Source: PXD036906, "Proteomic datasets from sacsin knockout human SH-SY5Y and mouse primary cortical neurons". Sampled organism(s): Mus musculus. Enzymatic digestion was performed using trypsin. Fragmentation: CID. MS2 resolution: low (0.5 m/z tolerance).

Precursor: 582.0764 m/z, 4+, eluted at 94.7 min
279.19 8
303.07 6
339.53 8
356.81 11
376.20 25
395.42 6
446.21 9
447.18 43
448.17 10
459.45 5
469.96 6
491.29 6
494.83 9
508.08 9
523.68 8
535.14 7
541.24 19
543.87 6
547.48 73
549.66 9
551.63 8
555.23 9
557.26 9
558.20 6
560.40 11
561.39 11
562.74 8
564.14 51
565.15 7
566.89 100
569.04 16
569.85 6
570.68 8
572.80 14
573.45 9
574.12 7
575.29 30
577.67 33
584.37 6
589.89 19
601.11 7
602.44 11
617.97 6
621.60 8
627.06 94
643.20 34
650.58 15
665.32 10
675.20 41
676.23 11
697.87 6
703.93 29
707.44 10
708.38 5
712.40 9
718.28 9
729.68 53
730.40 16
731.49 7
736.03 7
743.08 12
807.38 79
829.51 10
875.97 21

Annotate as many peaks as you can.
a1 = 303.07, y4(2+) = 356.81, y1 = 376.20, b2 = 446.21, y2 = 447.18, y2 iso1 = 448.17, b7(2+) = 543.87, b3-18 or y3-18 = 557.26, y8(2+) = 562.74, y3 or b3 = 575.29, p-18(4+) = 577.67, b14(3+) = 627.06, b10(2+) = 707.44, y4 = 712.40, b11(2+) = 743.08, b12(2+) = 807.38, y13(2+) or b13(2+) = 875.97

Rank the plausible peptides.
(+229.16)-TDEELLRDLVAEHQAK(+229.16)
How sure: 0.99

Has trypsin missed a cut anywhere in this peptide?
The peptide has 1, after R7.

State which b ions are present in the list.
b2, b7, b10, b11, b12 and b14.

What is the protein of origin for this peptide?
Pseudouridylate synthase RPUSD2 (Rpusd2, Q149F1), residues 420 to 435.